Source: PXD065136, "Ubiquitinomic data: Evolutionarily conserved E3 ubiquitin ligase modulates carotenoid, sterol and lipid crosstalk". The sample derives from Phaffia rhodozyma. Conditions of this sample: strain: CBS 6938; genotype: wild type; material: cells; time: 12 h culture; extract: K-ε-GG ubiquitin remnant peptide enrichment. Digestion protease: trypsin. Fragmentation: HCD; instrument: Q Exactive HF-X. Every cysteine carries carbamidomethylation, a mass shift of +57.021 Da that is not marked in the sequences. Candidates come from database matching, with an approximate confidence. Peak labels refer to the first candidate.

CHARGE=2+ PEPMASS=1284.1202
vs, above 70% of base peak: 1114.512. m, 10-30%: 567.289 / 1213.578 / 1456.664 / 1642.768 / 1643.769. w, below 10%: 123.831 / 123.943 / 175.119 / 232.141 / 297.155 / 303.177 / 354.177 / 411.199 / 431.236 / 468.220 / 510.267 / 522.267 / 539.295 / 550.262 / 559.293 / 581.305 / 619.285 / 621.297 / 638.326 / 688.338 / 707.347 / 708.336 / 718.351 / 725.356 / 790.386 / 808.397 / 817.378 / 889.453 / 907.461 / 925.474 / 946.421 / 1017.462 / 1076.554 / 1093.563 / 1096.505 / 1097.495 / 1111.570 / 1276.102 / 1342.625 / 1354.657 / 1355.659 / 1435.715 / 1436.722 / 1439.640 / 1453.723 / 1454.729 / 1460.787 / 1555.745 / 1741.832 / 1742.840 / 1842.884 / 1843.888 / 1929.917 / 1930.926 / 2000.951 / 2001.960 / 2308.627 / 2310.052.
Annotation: 175.119 is y1, 303.177 is y2, 354.177 is b2, 431.236 is y3, 468.220 is b3, 539.295 is a4, 550.262 is b4-NH3, 559.293 is y4, 567.289 is b4, 621.297 is b5-NH3, 638.326 is b5, 688.338 is y5, 707.347 is b6-H2O, 708.336 is b6-NH3, 725.356 is b6, 808.397 is b7-H2O, 817.378 is y6, 907.461 is b8-H2O, 925.474 is b8, 946.421 is y7, 1017.462 is y8, 1093.563 is b10-H2O, 1096.505 is y9-H2O, 1111.570 is b10, 1114.512 is y9, 1213.578 is y10, 1342.625 is y11, 1354.657 is b12, 1355.659 is b12 M+1, 1435.715 is b13-H2O, 1439.640 is y12-NH3, 1453.723 is b13, 1454.729 is b13 M+1, 1456.664 is y12, 1555.745 is y13, 1642.768 is y14, 1643.769 is y14 M+1, 1741.832 is y15, 1742.840 is y15 M+1, 1842.884 is y16, 1843.888 is y16 M+1, 1929.917 is y17, 1930.926 is y17 M+1, 2000.951 is y18, 2001.960 is y18 M+1
Best match: (pyro)-QK(gg)NVASTVSVNEVPAEEEQQQR (high, 99%)
PTMs: cyclisation to pyroglutamate on the N-terminus and a diglycine remnant of ubiquitin on K2 | Error: -0.0 ppm | Bond coverage: 20 of 21 | Measured neutral mass: 2566.226 Da | Residues the ladder does not order: Q1-K2